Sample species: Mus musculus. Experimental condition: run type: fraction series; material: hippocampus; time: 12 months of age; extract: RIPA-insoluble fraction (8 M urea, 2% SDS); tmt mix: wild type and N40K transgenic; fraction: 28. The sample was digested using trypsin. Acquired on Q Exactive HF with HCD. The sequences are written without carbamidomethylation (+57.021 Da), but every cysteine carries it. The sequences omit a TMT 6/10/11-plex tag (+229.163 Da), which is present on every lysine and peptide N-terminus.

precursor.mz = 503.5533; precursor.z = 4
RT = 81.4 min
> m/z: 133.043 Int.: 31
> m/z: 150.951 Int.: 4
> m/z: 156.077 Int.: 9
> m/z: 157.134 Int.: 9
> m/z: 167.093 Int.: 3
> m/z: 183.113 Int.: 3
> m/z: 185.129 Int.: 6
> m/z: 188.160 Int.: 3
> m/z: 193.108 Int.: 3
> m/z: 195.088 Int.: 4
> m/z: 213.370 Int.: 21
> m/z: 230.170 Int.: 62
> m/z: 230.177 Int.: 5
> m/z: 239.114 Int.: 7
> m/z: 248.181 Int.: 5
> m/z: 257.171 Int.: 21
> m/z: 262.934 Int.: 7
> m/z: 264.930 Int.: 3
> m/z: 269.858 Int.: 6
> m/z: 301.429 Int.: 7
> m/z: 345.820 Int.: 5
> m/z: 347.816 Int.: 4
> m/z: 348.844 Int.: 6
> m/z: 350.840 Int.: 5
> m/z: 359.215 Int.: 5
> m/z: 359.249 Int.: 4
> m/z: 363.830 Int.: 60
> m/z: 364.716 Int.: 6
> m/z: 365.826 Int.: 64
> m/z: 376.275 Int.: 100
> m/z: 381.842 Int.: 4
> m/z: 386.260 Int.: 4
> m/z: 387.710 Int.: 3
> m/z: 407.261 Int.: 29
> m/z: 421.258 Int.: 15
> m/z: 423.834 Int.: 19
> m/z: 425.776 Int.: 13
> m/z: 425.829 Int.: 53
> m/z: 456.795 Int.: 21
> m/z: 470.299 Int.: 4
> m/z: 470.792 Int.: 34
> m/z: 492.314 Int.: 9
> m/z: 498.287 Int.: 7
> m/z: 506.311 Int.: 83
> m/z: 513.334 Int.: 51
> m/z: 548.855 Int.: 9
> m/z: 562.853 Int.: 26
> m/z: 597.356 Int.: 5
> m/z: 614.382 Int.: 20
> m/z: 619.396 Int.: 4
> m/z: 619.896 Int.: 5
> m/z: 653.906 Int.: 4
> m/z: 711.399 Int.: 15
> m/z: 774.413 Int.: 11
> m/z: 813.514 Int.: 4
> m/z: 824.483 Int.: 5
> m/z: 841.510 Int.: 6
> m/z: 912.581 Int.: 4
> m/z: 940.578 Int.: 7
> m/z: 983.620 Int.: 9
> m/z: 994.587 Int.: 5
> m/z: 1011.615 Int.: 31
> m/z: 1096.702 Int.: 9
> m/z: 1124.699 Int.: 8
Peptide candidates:
  ERVNLVAILCTHK (firm, 99%)
Mods: only the fixed ones | Elemental formula: C83[13C]8H157N23[15N]2O23S | Calculated monoisotopic mass: 2010.1814 Da | Explained intensity: 61% | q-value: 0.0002 | Precursor neutral mass: 2010.184 Da | Order taken from the database: R2-V3, C10-T11
Fragment annotation:
376.275	y(1)
506.311	b(7)++
230.170	whole tag
513.334	y(2)
470.792	b(6)++
1011.615	b(7)
133.043	imm. C(cam)
562.853	b(8)++
257.171	y(2)++
614.382	b(3)
711.399	b(4)-NH3
421.258	b(5)++
774.413	y(4)
157.134	AI-CO internal
1096.702	a(8)
983.620	a(7)
1124.699	b(8)
239.114	TH internal
498.287	b(2)-NH3
940.578	b(6)
841.510	b(5)
364.716	b(4)++
185.129	AI internal
824.483	b(5)-NH3
994.587	b(7)-NH3
359.215	b(1)
597.356	b(3)-NH3
619.896	b(9)++ 13C
912.581	a(6)
813.514	a(5)
619.396	b(9)++
359.249	y(1)-NH3
387.710	y(4)++